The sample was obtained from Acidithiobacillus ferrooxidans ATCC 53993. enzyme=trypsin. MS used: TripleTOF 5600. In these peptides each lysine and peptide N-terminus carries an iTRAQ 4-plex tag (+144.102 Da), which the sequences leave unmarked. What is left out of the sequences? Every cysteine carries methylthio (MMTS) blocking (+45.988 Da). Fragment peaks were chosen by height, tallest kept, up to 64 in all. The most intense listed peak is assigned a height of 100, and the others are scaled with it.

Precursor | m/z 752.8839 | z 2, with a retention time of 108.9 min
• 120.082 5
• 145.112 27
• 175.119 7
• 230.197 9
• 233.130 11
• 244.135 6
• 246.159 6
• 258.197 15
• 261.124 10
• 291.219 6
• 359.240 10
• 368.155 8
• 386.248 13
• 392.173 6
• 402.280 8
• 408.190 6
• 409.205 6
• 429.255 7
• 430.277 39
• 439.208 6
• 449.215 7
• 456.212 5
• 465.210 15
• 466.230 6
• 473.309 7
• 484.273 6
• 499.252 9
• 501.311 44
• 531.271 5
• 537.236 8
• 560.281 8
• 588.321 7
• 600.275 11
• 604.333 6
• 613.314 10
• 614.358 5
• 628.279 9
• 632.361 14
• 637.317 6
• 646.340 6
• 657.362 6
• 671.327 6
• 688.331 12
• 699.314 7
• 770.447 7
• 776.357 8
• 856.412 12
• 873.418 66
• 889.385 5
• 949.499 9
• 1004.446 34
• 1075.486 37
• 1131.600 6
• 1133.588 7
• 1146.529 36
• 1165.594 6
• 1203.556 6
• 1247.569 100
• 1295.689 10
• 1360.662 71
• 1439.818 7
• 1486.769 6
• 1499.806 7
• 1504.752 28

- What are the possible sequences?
  ITAAMPYFGYAR 99%

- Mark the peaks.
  {"120.08": "imm(F)", "175.12": "y1", "230.20": "a1", "246.16": "y2", "258.20": "b1", "261.12": "PY internal", "359.24": "b2", "402.28": "a3", "408.19": "PYF internal", "430.28": "b3", "449.22": "y4-NH3", "465.21": "PYFG internal", "466.23": "y4", "501.31": "b4", "613.31": "y5", "632.36": "b5", "699.31": "PYFGYA internal", "776.36": "y6", "856.41": "y7-NH3", "873.42": "y7", "1004.45": "y8", "1075.49": "y9", "1146.53": "y10", "1247.57": "y11"}

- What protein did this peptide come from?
  Ribose-phosphate pyrophosphokinase (prs, A0A2W1K2L4), residues 87 to 98.

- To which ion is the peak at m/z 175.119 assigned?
  Identity of m/z 175.119: y1 - the last residue (R), charge 1+.

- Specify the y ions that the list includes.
  y1, y2, y4, y5, y6, y7, y8, y9, y10 and y11.

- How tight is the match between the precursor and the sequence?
  Calculated m/z: 752.8906; error: -8.9 ppm.